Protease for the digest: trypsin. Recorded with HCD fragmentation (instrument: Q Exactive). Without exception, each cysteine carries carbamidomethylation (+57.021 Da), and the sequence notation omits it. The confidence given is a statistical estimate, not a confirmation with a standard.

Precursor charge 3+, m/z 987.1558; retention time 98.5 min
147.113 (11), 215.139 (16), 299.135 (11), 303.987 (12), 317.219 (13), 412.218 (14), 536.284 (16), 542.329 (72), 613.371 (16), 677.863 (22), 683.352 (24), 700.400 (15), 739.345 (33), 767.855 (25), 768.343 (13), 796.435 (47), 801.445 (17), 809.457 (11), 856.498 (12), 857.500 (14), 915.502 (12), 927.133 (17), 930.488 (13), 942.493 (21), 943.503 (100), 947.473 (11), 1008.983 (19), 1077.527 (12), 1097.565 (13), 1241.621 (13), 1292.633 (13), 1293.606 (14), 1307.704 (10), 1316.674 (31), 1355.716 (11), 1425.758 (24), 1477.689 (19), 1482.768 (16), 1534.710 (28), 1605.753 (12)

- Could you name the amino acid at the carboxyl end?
  That is lysine (K).

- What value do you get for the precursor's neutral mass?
  The value is 2958.446 Da, the product of (m/z − 1.00728) and 3.

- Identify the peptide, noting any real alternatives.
  HGDLLFLFPSNLAGPSSEM[Oxidation]ETSAPQGLK, 99%

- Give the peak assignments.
  y1+ = 147.113, y3+ = 317.219, y5+ = 542.329, y6+ = 613.371, y7+ = 700.400, y8+ = 801.445, y9+ = 930.488, y10+ = 1077.527, y12+ = 1293.606, y14+ = 1477.689, y14++ = 739.345, y15+ = 1534.710, y15++ = 767.855, y16+ = 1605.753, y20++ = 1008.983, b5+ = 536.284, b6+ = 683.352, b7+ = 796.435, b8+ = 943.503, b11+ = 1241.621, b12++ = 677.863, b13+ = 1425.758, b14+ = 1482.768, y25-H2O++ = 1316.674, int PSN = 299.135, int PSNL = 412.218

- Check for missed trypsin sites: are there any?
  The peptide contains none.

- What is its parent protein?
  NPL4 homolog, ubiquitin recognition factor (NPLOC4, F1N7U2), residues 114 to 141.

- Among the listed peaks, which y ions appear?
  y1, y3, y5, y6, y7, y8, y9, y10, y12, y14, y15, y16 and y20.

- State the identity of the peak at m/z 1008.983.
  m/z 1008.983 represents y20++, namely the last 20 residues (PSNLAGPSSEMETSAPQGLK), charge 2+.